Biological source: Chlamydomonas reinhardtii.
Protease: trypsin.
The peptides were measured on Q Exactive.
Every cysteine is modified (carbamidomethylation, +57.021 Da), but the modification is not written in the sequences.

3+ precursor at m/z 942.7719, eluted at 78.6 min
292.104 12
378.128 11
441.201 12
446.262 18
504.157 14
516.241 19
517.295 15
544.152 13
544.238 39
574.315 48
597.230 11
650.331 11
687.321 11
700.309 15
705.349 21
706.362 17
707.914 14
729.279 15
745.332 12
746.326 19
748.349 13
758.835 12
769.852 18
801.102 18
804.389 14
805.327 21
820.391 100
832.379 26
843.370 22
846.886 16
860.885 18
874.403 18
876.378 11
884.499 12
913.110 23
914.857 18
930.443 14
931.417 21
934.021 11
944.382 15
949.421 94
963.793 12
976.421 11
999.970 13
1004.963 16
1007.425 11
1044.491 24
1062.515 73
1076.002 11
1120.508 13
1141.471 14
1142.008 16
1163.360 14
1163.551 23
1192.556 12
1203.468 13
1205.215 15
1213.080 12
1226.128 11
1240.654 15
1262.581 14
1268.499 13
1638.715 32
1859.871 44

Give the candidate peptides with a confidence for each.
IDWETTNALEDFDITLEDMGAEVAK (99%)

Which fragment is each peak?
446.262	y4
517.295	y5
574.315	y6
705.349	y7
820.391	y8
949.421	y9
1062.515	y10
1163.551	y11
1142.008	y21^2
544.238	b4
746.326	b6
931.417	b8
1044.491	b9
687.321	y13-H2O^2
1859.871	b16-H2O
516.241	a4
378.128	internal-DFD